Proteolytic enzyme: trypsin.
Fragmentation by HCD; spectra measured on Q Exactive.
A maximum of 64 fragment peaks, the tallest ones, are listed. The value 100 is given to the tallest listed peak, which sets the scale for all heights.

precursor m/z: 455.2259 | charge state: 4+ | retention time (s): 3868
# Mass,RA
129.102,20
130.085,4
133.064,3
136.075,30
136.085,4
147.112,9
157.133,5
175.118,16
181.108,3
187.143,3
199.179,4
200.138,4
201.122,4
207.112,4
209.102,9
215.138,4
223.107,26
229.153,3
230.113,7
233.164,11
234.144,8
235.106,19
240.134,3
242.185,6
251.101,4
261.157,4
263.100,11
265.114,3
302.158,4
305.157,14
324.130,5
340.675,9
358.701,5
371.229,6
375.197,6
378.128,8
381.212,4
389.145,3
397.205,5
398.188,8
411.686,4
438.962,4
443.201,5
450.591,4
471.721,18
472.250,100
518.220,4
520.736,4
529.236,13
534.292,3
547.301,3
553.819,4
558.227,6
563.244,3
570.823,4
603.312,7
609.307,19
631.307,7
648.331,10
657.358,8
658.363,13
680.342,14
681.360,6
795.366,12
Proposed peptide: LKEYNIDFDAHPAER
Conf.: very strong
Precursor error: +0.0 ppm; Matched intensity: 60%; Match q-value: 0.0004; Neutral mass: 1816.874 Da; Residues whose order the peaks leave open: L1-K2, A13-E14
Fragment ions: 136.08 [immonium Y], 175.12 [y1], 181.11 [int. AH-CO], 209.10 [int. AH], 235.11 [int. DF-CO], 242.19 [b2], 263.10 [int. DF], 305.16 [y5++], 324.13 [int. DAH], 340.68 [y6++], 371.23 [b3], 375.20 [y3], 378.13 [int. DFD], 381.21 [b6++], 398.19 [y7++], 471.72 [y8++], 472.25 [y4], 529.24 [y9++], 534.29 [b4], 609.31 [y5], 631.31 [b5-NH3], 648.33 [b5], 680.34 [y6], 795.37 [y7]